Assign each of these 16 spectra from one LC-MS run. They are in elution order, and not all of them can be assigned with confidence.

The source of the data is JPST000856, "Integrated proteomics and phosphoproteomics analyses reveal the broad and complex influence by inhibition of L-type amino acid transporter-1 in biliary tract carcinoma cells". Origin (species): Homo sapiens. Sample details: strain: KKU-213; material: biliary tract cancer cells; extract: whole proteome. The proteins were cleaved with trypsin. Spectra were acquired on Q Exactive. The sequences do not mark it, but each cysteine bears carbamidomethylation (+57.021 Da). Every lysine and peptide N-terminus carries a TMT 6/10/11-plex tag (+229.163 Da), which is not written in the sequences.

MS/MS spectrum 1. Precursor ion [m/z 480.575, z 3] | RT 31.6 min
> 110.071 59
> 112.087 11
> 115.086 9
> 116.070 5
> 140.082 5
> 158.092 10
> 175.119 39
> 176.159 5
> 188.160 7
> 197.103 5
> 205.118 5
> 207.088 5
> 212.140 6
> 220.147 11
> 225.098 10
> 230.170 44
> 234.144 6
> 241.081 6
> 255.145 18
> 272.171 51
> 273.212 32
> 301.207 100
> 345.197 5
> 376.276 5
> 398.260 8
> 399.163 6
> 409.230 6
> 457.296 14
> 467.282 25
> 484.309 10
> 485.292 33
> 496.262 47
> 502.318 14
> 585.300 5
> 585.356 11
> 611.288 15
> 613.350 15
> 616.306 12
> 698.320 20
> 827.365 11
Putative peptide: APSQESDSHPR
Est. probability: 0.99
Marked peaks:
* 301.207 = b1
* 110.071 = imm H
* 272.171 = y2
* 496.262 = y4
* 230.170 = intact tag
* 175.119 = y1
* 485.292 = b3
* 273.212 = a1
* 467.282 = b3-18
* 698.320 = y6
* 255.145 = y2-17
* 613.350 = b4
* 611.288 = y5
* 457.296 = a3
* 585.356 = a4
* 112.087 = imm R-17
* 827.365 = y7
* 225.098 = int SH
* 158.092 = y1-17
* 398.260 = b2
* 409.230 = y3
* 197.103 = int SH-28
* 207.088 = int SH-18
* 205.118 = y3^2

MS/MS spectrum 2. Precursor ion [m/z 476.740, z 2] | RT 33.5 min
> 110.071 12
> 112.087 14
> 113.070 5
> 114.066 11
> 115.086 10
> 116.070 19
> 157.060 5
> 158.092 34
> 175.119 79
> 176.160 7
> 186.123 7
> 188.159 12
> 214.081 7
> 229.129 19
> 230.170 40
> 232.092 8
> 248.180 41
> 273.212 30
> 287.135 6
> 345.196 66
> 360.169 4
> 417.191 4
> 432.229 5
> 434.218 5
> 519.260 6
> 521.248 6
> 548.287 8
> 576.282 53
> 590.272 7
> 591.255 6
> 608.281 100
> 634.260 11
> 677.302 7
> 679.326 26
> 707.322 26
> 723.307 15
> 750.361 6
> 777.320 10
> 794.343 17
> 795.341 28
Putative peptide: N(+0.98)SSGMAR
Est. probability: 0.99
Marked peaks:
* 608.281 = y6
* 175.119 = y1
* 345.196 = b1
* 576.282 = b4
* 230.170 = intact tag
* 158.092 = y1-17
* 707.322 = b5
* 679.326 = a5
* 229.129 = y2-17
* 112.087 = imm R-17
* 232.092 = int SSG
* 548.287 = a4
* 214.081 = int SSG-18
* 590.272 = y6-18
* 521.248 = y5
* 519.260 = b3
* 591.255 = y6-17
* 432.229 = b2
* 434.218 = y4
* 360.169 = y3-17
* 417.191 = y4-17

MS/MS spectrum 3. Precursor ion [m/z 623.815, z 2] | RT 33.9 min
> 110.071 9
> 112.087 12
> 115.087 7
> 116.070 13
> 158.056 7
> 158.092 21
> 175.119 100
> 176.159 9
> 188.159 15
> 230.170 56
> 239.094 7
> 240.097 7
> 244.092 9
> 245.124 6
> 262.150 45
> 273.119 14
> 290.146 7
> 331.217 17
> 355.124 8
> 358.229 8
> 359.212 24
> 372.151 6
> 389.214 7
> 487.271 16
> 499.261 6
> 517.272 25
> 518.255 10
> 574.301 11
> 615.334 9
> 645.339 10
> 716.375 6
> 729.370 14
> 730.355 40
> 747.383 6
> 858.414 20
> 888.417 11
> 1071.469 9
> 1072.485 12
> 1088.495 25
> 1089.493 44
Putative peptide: Q(+0.98)QQDQVDR
Est. probability: 0.95
Marked peaks:
* 175.119 = y1
* 230.170 = intact tag
* 730.355 = b4
* 517.272 = y4
* 359.212 = b1
* 158.092 = y1-17
* 858.414 = b5
* 331.217 = a1
* 487.271 = b2
* 273.119 = y2-17
* 112.087 = imm R-17
* 888.417 = y7
* 244.092 = int QD
* 615.334 = b3
* 290.146 = y2
* 389.214 = y3
* 499.261 = y4-18
* 372.151 = int QQD

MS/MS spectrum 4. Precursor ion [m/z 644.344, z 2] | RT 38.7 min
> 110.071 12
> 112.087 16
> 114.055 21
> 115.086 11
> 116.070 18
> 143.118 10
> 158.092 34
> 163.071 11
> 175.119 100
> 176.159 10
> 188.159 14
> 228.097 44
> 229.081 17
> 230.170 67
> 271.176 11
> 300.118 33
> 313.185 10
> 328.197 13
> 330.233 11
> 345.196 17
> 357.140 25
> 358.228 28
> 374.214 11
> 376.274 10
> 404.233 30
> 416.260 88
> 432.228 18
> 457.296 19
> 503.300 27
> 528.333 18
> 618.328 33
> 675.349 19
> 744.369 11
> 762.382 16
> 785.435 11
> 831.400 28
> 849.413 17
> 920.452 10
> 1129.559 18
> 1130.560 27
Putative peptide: QVAQQ(+0.98)EAQR
Est. probability: 0.40
Close rivals: QVAQQEAER (0.35); QVAQ(+0.98)QEAQR (0.20)
Marked peaks (top candidate):
* 175.119 = y1
* 230.170 = intact tag
* 158.092 = y1-17
* 358.228 = b1
* 831.400 = y7
* 457.296 = b2
* 528.333 = b3
* 112.087 = imm R-17
* 330.233 = a1
* 374.214 = y3
* 785.435 = b5

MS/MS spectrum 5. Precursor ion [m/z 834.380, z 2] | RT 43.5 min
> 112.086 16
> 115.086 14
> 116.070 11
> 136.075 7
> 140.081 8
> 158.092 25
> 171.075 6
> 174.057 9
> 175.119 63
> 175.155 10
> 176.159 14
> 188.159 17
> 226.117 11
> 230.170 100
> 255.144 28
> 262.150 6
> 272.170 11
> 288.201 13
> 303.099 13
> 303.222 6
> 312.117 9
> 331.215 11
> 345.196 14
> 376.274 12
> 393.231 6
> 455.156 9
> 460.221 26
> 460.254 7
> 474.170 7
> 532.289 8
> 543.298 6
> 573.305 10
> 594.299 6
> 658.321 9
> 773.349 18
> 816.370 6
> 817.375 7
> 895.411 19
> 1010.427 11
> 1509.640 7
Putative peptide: PTDDDVSSGSSSER
Est. probability: 0.80
Close rivals: another sequence or form (0.20)
Marked peaks:
* 230.170 = intact tag
* 175.119 = y1
* 158.092 = y1-17
* 895.411 = y9
* 773.349 = b5
* 112.086 = imm R-17
* 1010.427 = y10
* 658.321 = b4
* 543.298 = b3

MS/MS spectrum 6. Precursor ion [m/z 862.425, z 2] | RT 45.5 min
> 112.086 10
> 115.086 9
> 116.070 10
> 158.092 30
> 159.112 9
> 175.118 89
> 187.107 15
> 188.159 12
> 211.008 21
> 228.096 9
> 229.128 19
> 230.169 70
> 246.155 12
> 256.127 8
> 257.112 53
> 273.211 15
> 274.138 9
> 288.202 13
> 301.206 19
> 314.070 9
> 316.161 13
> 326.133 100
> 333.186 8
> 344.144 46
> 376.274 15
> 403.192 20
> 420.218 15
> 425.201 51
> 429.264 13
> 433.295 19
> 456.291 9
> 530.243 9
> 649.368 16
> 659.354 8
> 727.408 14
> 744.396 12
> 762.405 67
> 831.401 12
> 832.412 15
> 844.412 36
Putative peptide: AQTEGN(+0.98)EDSEGK
Est. probability: 0.85
Close rivals: another sequence or form (0.15)
Marked peaks:
* 230.169 = intact tag
* 433.295 = y2
* 301.206 = b1
* 649.368 = y4
* 273.211 = a1
* 376.274 = y1
* 429.264 = b2
* 831.401 = b6
* 659.354 = b4

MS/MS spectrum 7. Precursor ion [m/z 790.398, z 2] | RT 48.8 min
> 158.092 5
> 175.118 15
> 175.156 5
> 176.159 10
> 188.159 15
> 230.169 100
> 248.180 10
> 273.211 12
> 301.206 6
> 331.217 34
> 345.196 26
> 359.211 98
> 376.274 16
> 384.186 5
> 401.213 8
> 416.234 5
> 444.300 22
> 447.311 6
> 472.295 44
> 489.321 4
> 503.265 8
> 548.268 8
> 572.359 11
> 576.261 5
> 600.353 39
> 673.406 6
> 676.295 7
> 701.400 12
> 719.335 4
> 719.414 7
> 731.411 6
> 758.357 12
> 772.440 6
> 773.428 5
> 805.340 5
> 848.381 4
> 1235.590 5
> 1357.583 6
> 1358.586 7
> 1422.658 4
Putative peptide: N(+0.98)SEDEAQEAK
Est. probability: 0.80
Close rivals: another sequence or form (0.20)
Marked peaks:
* 230.169 = intact tag
* 345.196 = b1
* 376.274 = y1
* 676.295 = b4
* 447.311 = y2
* 1235.590 = y9
* 805.340 = b5

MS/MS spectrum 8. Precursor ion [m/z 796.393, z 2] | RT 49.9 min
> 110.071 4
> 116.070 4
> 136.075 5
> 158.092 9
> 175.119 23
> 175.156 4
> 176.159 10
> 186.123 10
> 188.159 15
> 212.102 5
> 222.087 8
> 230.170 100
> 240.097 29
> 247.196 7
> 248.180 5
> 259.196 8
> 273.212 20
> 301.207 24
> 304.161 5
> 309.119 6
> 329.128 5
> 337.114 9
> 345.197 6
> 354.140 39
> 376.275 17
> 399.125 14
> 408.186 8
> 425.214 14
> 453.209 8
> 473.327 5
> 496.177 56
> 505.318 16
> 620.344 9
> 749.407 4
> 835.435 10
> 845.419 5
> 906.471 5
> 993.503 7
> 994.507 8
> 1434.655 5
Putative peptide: TEQGAELSNEER
Est. probability: 0.75
Close rivals: another sequence or form (0.25)
Marked peaks:
* 230.170 = intact tag
* 175.119 = y1
* 158.092 = y1-17
* 304.161 = y2
* 845.419 = b6

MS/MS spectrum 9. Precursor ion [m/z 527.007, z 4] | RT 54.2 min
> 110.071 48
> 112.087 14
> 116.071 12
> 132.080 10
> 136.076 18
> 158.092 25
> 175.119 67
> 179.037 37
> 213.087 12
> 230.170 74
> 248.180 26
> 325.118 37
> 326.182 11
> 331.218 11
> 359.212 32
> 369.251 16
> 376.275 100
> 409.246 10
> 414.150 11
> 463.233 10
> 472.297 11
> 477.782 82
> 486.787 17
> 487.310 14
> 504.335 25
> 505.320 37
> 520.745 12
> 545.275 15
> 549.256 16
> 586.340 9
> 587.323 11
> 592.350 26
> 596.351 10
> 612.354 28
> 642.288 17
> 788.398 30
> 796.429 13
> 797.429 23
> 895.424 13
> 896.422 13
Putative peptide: ELNSN(+0.98)HDGADETSEK
Est. probability: 0.50
Close rivals: ELN(+0.98)SNHDGADETSEK (0.45)
Marked peaks (top candidate):
* 376.275 = y1
* 230.170 = intact tag
* 110.071 = imm H
* 505.320 = y2
* 359.212 = b1
* 788.398 = b5
* 592.350 = y3
* 642.288 = b10^2
* 549.256 = b8^2
* 487.310 = y2-18
* 520.745 = b7^2
* 331.218 = a1
* 472.297 = b2
* 463.233 = b6^2
* 586.340 = b3

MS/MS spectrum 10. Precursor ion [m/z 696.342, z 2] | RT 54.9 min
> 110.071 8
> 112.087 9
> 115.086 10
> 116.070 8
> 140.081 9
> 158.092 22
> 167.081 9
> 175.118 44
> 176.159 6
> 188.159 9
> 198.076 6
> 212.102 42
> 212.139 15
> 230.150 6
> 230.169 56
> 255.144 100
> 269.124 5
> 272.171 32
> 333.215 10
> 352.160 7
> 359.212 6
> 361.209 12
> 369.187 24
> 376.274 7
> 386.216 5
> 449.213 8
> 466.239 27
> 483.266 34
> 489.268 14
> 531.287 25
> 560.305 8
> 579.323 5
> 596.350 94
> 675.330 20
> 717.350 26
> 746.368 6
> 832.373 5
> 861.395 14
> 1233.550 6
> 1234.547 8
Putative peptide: MQAN(+0.98)ADQVER
Est. probability: 0.99
Marked peaks:
* 230.169 = intact tag
* 175.118 = y1
* 717.350 = y6
* 531.287 = y4
* 158.092 = y1-17
* 675.330 = b4
* 489.268 = b2
* 861.395 = b6
* 361.209 = b1
* 333.215 = a1
* 112.087 = imm R-17
* 560.305 = b3
* 746.368 = b5
* 832.373 = y7

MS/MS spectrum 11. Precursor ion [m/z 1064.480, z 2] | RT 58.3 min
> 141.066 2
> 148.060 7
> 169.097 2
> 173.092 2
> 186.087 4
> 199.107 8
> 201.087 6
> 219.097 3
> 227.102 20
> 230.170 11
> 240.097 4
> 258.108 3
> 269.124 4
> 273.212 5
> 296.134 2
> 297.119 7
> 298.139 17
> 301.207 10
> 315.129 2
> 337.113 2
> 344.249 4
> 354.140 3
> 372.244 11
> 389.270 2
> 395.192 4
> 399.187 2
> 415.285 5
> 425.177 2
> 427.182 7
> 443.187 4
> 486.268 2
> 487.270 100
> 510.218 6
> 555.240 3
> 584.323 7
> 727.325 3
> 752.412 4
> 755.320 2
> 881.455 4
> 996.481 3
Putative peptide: AADPPAEN(+0.98)SSAPEAEQGGAE
Est. probability: 0.90
Marked peaks:
* 487.270 = b3
* 227.102 = int PE
* 298.139 = int PAE
* 372.244 = b2
* 230.170 = intact tag
* 301.207 = b1
* 199.107 = int PE-28
* 584.323 = b4
* 148.060 = y1
* 427.182 = int PEAE
* 510.218 = int PPAEN(+0.98)
* 201.087 = y2-18
* 273.212 = a1
* 186.087 = int QG
* 443.187 = y5-18
* 752.412 = b6
* 881.455 = b7
* 395.192 = int PPAE
* 344.249 = a2
* 555.240 = int PEAEQ
* 258.108 = y3-18
* 219.097 = y2
* 996.481 = b8
* 169.097 = int PA
* 315.129 = y4-18

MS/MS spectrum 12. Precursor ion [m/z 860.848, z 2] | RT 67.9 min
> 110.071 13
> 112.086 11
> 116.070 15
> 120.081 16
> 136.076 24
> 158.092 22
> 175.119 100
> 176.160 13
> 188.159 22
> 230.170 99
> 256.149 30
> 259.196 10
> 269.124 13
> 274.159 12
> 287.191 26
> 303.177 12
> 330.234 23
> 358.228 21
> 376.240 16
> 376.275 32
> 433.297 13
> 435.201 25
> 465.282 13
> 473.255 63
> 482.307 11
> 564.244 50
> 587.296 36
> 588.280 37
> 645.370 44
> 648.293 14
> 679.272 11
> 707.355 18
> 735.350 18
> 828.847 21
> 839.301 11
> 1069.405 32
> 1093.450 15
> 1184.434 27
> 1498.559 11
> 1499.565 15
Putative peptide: GAN(+0.98)DFM(+15.99)CDEMER
Est. probability: 0.99
Marked peaks:
* 175.119 = y1
* 230.170 = intact tag
* 473.255 = b3
* 564.244 = y4
* 588.280 = b4
* 1069.405 = y8-64
* 1184.434 = y9-64
* 287.191 = b1
* 435.201 = y3
* 330.234 = a2
* 158.092 = y1-17
* 358.228 = b2
* 828.847 = p-64^2
* 707.355 = a5
* 735.350 = b5
* 120.081 = imm F
* 1093.450 = b8-64
* 839.301 = y6
* 679.272 = y5
* 112.086 = imm R-17
* 259.196 = a1

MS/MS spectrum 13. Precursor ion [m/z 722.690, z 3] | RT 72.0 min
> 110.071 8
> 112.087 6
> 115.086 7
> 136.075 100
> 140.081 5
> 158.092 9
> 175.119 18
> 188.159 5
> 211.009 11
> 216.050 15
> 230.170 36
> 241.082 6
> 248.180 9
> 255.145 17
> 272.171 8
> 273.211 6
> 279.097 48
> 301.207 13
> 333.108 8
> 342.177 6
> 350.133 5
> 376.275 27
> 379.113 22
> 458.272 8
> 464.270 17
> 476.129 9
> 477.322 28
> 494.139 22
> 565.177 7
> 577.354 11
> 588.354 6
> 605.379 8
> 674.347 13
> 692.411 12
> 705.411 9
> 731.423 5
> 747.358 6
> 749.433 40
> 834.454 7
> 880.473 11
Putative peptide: AYLQEEEREN(+0.98)SEVSPR
Est. probability: 0.85
Close rivals: AYLQEEERENSEVSPR at M+1 (0.10)
Marked peaks (top candidate):
* 136.075 = imm Y
* 230.170 = intact tag
* 175.119 = y1
* 255.145 = y2-17
* 464.270 = b2
* 674.347 = y6
* 301.207 = b1
* 577.354 = b3
* 158.092 = y1-17
* 705.411 = b4
* 458.272 = y4
* 272.171 = y2
* 834.454 = b5
* 273.211 = a1
* 112.087 = imm R-17
* 342.177 = y3-17

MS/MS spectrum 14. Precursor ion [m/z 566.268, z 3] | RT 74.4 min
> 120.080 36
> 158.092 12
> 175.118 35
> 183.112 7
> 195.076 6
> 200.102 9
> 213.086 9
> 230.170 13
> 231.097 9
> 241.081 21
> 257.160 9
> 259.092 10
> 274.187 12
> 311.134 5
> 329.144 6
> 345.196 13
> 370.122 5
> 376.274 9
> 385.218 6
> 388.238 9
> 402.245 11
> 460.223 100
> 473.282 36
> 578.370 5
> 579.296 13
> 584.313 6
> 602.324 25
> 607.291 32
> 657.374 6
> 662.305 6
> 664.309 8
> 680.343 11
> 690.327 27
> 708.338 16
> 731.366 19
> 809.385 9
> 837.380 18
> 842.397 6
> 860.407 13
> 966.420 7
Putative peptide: N(+0.98)DFTEEEEAQVR
Est. probability: 0.99
Marked peaks:
* 460.223 = b2
* 120.080 = imm F
* 473.282 = y4
* 175.118 = y1
* 607.291 = b3
* 690.327 = b4-18
* 602.324 = y5
* 241.081 = int EE-18
* 731.366 = y6
* 837.380 = b5
* 708.338 = b4
* 345.196 = b1
* 579.296 = a3
* 230.170 = intact tag
* 860.407 = y7
* 274.187 = y2
* 158.092 = y1-17
* 402.245 = y3
* 680.343 = a4
* 259.092 = int EE
* 809.385 = a5
* 200.102 = int AQ
* 231.097 = int TE
* 257.160 = y2-17
* 213.086 = int TE-18
* 966.420 = b6
* 842.397 = y7-18
* 584.313 = y5-18
* 385.218 = y3-17
* 329.144 = int EAQ
* 311.134 = int EAQ-18

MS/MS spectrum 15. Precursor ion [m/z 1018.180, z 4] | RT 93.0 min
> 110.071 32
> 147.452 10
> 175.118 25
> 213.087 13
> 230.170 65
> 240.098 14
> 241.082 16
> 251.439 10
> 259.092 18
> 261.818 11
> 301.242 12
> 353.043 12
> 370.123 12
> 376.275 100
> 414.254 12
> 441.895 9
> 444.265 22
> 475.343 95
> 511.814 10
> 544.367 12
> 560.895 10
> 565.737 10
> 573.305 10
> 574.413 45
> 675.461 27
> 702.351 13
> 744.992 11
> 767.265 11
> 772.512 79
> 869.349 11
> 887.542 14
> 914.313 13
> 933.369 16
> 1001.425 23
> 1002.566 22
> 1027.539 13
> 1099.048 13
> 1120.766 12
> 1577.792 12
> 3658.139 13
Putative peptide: VDEEDS(+79.97)DEESHHDEMSEQEEELEDDPTVVK at M+1
Est. probability: 0.85
Close rivals: another sequence or form (0.15)
Marked peaks:
* 376.275 = y1
* 475.343 = y2
* 772.512 = y5
* 230.170 = intact tag
* 574.413 = y3
* 110.071 = imm H
* 675.461 = y4
* 1001.425 = b7-98
* 444.265 = b2
* 1002.566 = y7
* 259.092 = int EE
* 241.082 = int EE-18
* 887.542 = y6
* 702.351 = b4
* 213.087 = int DP
* 301.242 = a1
* 573.305 = b3

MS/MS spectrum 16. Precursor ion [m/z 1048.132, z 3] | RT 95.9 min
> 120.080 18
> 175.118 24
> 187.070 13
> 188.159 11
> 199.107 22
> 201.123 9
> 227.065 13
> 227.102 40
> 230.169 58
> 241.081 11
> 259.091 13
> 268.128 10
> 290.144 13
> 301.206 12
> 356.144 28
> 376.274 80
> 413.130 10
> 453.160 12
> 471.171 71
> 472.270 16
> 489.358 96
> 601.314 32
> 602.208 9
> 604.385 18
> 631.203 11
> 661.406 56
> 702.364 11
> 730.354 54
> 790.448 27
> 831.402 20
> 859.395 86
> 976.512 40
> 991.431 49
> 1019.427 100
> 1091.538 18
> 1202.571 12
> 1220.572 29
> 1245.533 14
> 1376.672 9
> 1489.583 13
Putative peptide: AGNEEECPEEDM(+15.99)EGVEDGEEGDLK at M+1
Est. probability: 0.90
Marked peaks:
* 1019.427 = b7
* 489.358 = y2
* 859.395 = b6
* 376.274 = y1
* 471.171 = int PEED
* 230.169 = intact tag
* 661.406 = y4
* 730.354 = b5
* 991.431 = a7
* 227.102 = int PE
* 976.512 = y7
* 601.314 = b4
* 1220.572 = y9
* 356.144 = int PEE
* 790.448 = y5
* 199.107 = int PE-28
* 831.402 = a6
* 1091.538 = y8
* 604.385 = y3
* 472.270 = b3
* 1245.533 = b9
* 187.070 = int EG
* 1489.583 = b11
* 259.091 = int EE
* 301.206 = b1
* 1202.571 = y9-18
* 241.081 = int EE-18
* 702.364 = a5
* 1376.672 = y11